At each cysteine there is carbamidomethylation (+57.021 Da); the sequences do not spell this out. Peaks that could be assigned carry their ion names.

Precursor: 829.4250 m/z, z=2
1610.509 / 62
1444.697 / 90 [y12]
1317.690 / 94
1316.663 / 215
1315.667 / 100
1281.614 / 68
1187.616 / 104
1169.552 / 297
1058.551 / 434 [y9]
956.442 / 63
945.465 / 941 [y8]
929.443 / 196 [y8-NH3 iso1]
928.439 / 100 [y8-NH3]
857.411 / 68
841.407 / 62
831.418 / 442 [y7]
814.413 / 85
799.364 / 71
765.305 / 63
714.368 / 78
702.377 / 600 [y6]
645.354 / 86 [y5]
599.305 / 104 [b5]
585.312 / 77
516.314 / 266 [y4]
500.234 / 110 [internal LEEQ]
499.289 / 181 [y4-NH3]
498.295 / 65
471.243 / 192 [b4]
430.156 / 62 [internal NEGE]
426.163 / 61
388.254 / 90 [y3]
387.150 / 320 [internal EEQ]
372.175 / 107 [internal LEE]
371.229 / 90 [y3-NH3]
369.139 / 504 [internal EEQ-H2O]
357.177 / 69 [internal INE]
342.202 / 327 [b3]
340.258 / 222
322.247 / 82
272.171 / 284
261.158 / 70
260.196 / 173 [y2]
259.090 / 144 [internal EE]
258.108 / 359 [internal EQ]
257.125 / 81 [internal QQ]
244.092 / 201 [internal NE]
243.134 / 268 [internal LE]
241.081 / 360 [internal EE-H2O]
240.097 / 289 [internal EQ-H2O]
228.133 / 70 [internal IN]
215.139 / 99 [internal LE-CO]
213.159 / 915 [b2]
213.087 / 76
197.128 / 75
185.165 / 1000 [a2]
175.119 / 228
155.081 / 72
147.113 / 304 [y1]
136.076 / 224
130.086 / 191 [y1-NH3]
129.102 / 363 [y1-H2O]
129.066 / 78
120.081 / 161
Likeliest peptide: VLEEQINEGEQQLK selected as M+1
Estimated confidence: 90%
PTMs: none
Elemental formula: C70H117N19O27
Backbone bonds with an ion: 12 of 13
Source protein: Sorting nexin-4 (SNX4, O95219)
Location: 377-390

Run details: The sample derives from Homo sapiens. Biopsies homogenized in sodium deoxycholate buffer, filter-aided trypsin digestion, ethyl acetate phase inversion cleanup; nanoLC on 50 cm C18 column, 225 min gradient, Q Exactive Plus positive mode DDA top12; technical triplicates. The sample: material: colon mucosa biopsy; clinical group: rheumatoid arthritis, gastrointestinal healthy; method: label-free LC-MS/MS, Q Exactive Plus, positive DDA. Digestion protease: trypsin. MS2 fragmentation method: HCD.